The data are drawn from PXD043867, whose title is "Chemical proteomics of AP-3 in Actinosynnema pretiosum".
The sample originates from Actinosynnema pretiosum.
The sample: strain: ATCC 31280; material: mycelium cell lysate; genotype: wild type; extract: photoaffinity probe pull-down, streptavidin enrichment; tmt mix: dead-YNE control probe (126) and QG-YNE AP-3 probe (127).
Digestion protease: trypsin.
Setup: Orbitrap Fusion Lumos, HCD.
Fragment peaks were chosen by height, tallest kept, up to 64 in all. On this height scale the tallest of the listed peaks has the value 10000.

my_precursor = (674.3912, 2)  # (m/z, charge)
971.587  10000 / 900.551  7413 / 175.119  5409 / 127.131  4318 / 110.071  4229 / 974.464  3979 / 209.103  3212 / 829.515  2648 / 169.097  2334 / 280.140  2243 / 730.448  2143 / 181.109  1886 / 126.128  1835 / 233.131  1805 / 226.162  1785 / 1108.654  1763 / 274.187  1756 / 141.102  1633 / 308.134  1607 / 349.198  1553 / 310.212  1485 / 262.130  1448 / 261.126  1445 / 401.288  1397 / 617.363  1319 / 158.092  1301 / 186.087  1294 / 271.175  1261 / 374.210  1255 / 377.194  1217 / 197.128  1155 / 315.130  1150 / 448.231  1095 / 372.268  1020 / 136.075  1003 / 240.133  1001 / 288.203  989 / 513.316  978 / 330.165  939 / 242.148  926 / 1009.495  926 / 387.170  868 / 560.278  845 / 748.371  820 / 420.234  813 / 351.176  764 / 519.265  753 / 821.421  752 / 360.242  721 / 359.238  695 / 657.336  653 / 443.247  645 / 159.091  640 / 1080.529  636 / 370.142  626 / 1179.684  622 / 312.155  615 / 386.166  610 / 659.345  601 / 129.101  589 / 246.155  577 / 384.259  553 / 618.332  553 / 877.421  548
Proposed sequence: PAAHAAVISELLR, 99%
Modified residues: none | Chemical formula: C60H102N18O17 | Error: +0.6 ppm | Matched intensity: 61% | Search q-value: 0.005 | Protein: biotin carboxylase (KCV87_34620, A0AA45R489) | Position in protein: 824-836 | Termini: one end was not made by the enzyme | Residues the ladder does not order: P1-A2, S9-E10
Assigned peaks:
* 175.119 = y1 +R
* 288.203 = y2 +L
* 401.288 = y3 +L
* 617.363 = y5 +SE
* 730.448 = y6 +I
* 829.515 = y7 +V
* 900.551 = y8 +A
* 971.587 = y9 +A
* 1108.654 = y10 +H
* 1179.684 = y11 +A
* 169.097 = b2 +PA
* 240.133 = b3 +A
* 377.194 = b4 +H
* 448.231 = b5 +A
* 519.265 = b6 +A
* 618.332 = b7 +V
* 158.092 = y1-NH3
* 271.175 = y2-NH3
* 384.259 = y3-NH3
* 141.102 = a2
* 349.198 = a4
* 420.234 = a5
* 181.109 = internal AH-CO
* 209.103 = internal AH
* 242.148 = internal AAV
* 280.140 = internal AAH
* 312.155 = internal ISE-H2O
* 330.165 = internal ISE
* 351.176 = internal AAHA
* 443.247 = internal ISEL
* 110.071 = immonium H